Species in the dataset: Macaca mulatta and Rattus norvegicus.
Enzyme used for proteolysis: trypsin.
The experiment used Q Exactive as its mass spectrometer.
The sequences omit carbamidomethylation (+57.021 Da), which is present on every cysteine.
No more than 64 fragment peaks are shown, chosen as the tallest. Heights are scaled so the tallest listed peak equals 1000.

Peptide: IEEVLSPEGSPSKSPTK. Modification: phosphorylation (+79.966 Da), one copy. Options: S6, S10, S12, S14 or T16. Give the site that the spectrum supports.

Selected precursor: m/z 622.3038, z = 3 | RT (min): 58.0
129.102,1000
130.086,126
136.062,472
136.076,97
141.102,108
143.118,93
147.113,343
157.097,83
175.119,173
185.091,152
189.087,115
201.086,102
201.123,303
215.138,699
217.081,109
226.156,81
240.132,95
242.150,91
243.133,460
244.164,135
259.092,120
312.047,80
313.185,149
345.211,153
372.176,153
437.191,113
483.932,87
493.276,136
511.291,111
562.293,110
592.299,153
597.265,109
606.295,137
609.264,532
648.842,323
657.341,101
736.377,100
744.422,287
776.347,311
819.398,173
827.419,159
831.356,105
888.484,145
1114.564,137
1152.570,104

Evidence: y9 at 888.484 and y11 at 1114.564. Fits S6. Does not fit S10. Looking at y7 at 744.422, y9 at 888.484 and y11 at 1114.564, the match is with S6, not with S12. A fit to y7 at 744.422, y9 at 888.484 and y11 at 1114.564 is obtained with S6 and not with S14. The residue carrying it is S6: IEEVLS(ph)PEGSPSKSPTK.

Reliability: confident, 98%
Labelled peaks:
y1	147.11
y3	345.21
y7	744.42
y9	888.48
y11	1114.56
b2	243.13
b3	372.18
y1-18	129.10
y1-17	130.09
y12-98^2	592.30
y13-98^2	648.84
y16-98^2	827.42
a2	215.14
int PSK	313.19